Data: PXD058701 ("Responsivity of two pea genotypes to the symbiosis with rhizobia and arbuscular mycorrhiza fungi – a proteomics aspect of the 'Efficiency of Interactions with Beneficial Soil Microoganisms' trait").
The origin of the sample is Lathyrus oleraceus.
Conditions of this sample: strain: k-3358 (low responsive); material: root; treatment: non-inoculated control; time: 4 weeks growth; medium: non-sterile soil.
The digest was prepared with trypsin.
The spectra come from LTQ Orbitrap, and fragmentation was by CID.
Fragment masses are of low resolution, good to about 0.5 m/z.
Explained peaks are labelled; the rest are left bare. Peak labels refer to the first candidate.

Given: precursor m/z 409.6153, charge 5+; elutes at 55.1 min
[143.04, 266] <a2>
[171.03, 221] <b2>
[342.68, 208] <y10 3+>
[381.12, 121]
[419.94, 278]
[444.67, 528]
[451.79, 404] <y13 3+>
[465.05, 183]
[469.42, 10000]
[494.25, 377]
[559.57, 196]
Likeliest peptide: AVVVHADPDDLGKGGHELSK [very likely]
Bonds covered: 3 of 19
Protein: Superoxide dismutase [Cu-Zn] (SODCC, Q02610)
Location: 115-134
Precursor neutral mass: 2043.040 Da
Residues the ladder does not order: A1-V2, V3-D7, P8-D10, L11-K20